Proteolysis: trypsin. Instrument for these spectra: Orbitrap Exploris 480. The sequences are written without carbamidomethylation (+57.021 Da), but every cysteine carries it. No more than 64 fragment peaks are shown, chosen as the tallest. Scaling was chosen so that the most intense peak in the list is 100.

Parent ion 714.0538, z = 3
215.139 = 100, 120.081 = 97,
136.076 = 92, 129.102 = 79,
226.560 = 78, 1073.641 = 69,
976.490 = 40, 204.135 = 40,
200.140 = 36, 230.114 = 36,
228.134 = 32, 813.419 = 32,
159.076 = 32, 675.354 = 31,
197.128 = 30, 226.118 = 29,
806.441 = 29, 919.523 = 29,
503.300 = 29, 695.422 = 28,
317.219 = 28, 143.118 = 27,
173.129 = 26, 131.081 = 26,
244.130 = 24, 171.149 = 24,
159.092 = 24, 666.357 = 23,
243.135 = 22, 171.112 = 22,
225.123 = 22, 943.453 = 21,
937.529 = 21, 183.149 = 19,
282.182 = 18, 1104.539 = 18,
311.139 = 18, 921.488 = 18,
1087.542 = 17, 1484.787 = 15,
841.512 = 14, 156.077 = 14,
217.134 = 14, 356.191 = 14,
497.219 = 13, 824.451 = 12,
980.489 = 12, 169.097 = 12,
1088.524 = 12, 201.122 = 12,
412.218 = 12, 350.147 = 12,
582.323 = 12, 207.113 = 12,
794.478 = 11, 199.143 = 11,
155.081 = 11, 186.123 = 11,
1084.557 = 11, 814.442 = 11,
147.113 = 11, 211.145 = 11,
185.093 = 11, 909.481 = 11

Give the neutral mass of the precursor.
2139.140 Da [(m/z − 1.00728) × 3].

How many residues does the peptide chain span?
Peptide length = 18 residues.

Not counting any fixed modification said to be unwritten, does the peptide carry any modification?
The answer is no.

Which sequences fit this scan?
{"ELGLDKPAIVQYFYWLGK": 0.99}

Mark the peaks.
* 147.113 = y1
* 204.135 = y2
* 317.219 = y3
* 503.300 = y4
* 666.357 = y5
* 813.419 = y6
* 976.490 = y7
* 1104.539 = y8
* 1484.787 = y12
* 243.135 = b2
* 824.451 = b8
* 937.529 = b9
* 129.102 = y1-H2O
* 186.123 = y2-H2O
* 1087.542 = y8-NH3
* 225.123 = b2-H2O
* 806.441 = b8-H2O
* 919.523 = b9-H2O
* 215.139 = a2
* 143.118 = int LG-CO
* 169.097 = int PA
* 171.112 = int LG
* 200.140 = int VQ-CO
* 228.134 = int VQ
* 244.130 = int DK
* 282.182 = int PAI
* 311.139 = int YF
* 350.147 = int YW
* 412.218 = int DKPA
* 497.219 = int FYW
* 120.081 = imm(F)
* 136.076 = imm(Y)
* 159.092 = imm(W)

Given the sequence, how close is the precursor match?
The calculated m/z is 714.0541, so the error is -0.4 ppm.

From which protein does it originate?
ABC transporter permease (CBS1_06680, A0ABX5QSQ9), residues 55 to 72.

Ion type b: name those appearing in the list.
b2, b8 and b9.

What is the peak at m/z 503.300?
m/z: 503.300 | Ion: y4 | Description: the last 4 residues (WLGK), charge 1+